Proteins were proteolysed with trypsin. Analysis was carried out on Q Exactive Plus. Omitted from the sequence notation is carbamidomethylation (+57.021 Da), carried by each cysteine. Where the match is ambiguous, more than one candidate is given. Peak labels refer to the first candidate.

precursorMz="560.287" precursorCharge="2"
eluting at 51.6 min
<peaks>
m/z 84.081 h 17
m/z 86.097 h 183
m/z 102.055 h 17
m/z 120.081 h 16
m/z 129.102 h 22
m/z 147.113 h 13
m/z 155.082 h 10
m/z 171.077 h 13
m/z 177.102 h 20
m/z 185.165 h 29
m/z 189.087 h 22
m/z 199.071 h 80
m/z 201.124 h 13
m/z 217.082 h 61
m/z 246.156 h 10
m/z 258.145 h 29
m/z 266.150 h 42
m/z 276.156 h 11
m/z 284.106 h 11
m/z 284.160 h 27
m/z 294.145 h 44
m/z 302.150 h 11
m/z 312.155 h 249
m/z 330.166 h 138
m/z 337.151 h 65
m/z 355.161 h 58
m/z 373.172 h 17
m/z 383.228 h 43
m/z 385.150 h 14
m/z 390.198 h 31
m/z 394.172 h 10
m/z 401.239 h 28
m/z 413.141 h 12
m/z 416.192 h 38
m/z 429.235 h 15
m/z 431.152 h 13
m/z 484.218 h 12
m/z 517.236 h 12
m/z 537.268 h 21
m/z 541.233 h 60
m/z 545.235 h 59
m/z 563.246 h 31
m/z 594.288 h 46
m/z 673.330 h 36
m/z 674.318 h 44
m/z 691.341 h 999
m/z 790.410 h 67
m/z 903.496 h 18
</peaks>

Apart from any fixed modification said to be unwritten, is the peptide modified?
Modifications to report: none.

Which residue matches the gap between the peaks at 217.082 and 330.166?
The observed gap, 113.084, agrees with the residue mass of leucine or isoleucine (L/I), 113.084.

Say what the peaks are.
691.34: y6, 312.16: b3-H2O, 86.10: immonium L/I, 330.17: b3, 199.07: b2-H2O, 790.41: y7, 217.08: b2, 545.24: internal PGFNE, 594.29: y5, 674.32: y6-NH3, 416.19: internal PGFN, 673.33: y6-H2O, 390.20: y3, 258.15: y2-H2O, 401.24: a4, 189.09: a2, 129.10: y1-H2O, 537.27: y4, 903.50: y8, 102.06: a1, 84.08: immonium K-NH3, 373.17: y3-NH3, 120.08: immonium F, 429.24: b4, 201.12: internal SL, 147.11: y1, 276.16: y2, 302.15: internal PGF, 155.08: internal PG

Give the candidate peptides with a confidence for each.
ESLVPGFNEK
Conf.: 0.99

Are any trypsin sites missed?
Missed sites: 0.